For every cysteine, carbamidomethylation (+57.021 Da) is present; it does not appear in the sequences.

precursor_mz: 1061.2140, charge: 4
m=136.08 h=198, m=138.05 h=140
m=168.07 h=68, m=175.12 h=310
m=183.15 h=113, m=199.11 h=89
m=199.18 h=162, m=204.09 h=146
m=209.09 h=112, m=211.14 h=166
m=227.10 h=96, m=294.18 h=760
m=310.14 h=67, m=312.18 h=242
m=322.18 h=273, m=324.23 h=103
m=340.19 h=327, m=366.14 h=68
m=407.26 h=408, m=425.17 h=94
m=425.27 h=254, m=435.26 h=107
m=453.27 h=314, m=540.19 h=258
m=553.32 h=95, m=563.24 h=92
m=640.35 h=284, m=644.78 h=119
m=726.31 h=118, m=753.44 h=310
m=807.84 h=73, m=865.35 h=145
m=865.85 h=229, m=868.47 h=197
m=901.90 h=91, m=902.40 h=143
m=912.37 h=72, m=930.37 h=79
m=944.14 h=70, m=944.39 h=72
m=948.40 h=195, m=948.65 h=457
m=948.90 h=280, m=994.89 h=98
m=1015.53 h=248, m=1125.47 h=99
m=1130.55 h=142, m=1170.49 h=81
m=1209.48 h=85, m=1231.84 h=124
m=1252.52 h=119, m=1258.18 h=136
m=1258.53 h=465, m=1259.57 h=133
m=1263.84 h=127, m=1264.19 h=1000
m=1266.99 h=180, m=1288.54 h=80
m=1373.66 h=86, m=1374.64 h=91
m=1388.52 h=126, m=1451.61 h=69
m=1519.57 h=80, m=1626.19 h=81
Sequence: EPLLPPDDDTRDNVYYYDEEGGGEEDQDFDLSQLHR [probable, 90%]
Formula: C182H261N47O71
Bond coverage: 12 of 35
Source protein: Cadherin-1 (Cdh1, P09803)
Neutral mass: 4240.827 Da
Labelled peaks: 136.08 immonium Y, 175.12 y1, 199.11 a2, 209.09 b2-H2O, 227.10 b2, 310.14 internal PPD, 312.18 y2, 322.18 b3-H2O, 324.23 internal PLL, 340.19 b3, 425.17 internal PPDD, 435.26 b4-H2O, 453.27 b4, 540.19 internal PPDDD, 553.32 y4, 640.35 y5, 753.44 y6, 868.47 y7, 901.90 y16++, 902.40 y16++ 13C, 1015.53 y8, 1130.55 y9

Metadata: The origin of the sample is Mus musculus. The sample: genotype: wild type; material: intestine; extract: integral membrane fraction (carbonate-extracted); time: adult. Protein digestion was performed with trypsin.